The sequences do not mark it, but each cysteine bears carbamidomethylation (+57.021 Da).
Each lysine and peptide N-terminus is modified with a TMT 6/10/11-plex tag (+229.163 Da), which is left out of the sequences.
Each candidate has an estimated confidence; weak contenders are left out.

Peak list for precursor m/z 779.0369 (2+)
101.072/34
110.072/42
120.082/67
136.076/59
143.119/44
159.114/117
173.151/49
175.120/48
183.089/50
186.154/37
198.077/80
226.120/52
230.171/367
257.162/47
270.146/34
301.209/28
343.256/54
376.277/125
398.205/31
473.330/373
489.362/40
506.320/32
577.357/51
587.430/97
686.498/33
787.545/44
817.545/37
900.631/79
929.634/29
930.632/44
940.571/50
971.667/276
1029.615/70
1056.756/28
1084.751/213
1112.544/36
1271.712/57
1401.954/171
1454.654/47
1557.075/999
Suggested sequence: KVTLAIPK
Posterior probability: 99%
Precursor mass error: -2.7 ppm; Matched intensity: 63%; Cleavages seen: 7 of 7; Order taken from the database: none
Fragment annotation: 376.277 y1 +K, 473.330 y2 +P, 587.430 b1 +K, 686.498 b2 +V, 787.545 b3 +T, 900.631 b4 +L, 971.667 b5 +A, 1084.751 b6 +I, 1056.756 a6, 1557.075 prec, 230.171 whole tag

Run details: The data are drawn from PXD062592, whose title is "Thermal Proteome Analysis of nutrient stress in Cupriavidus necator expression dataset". The sample is from Cupriavidus necator H16. Conditions of this sample: strain: H16; material: cells. For digestion, trypsin was used. Instrument for these spectra: Q Exactive. Fragment peaks have been charge-reduced to 1+ wherever their charge could be determined.